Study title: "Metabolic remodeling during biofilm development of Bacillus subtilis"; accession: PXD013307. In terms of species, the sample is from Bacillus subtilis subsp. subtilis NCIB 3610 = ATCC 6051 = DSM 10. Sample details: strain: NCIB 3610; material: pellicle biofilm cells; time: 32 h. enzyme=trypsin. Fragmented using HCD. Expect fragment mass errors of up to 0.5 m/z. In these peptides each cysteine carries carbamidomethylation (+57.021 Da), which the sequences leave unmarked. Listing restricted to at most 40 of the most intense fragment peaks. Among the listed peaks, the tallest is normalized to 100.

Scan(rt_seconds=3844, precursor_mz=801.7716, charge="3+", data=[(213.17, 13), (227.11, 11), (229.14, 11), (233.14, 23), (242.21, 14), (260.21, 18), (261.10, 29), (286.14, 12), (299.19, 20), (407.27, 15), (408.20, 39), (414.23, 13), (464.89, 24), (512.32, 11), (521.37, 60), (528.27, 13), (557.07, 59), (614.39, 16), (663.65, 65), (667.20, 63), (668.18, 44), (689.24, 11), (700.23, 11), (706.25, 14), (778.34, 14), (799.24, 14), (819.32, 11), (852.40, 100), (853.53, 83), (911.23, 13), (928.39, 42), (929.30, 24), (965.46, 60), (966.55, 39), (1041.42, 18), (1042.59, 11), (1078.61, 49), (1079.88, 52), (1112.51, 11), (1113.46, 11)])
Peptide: TALQNGDVELANVLLGQPYFIK, 99%
Modifications: none
Chemical formula: C110H175N27O33
Monoisotopic mass: 2402.2846 Da
Backbone bonds with an ion: 14 of 21
Protein: Bifunctional riboflavin kinase/FMN adenylyltransferase (ribC, P54575)
Position in protein: 172-193
Species: Bacillus subtilis
Residues the ladder does not order: T1-L3, G6-D7, N12-V13, G16-Q17, P18-Y19, I21-K22
Matched peaks: {"852.40": "y7", "663.65": "b13^2", "667.20": "y5", "965.46": "y8", "521.37": "b10^2", "557.07": "b11^2", "1078.61": "y9", "928.39": "b9", "966.55": "y8 13C", "464.89": "b9^2", "929.30": "b9 13C", "1041.42": "b10", "260.21": "y2", "407.27": "y3", "242.21": "y2-H2O", "778.34": "y6-NH3", "799.24": "b8", "528.27": "b5", "414.23": "b4", "286.14": "b3", "1042.59": "b10 13C", "1112.51": "b11", "700.23": "b7"}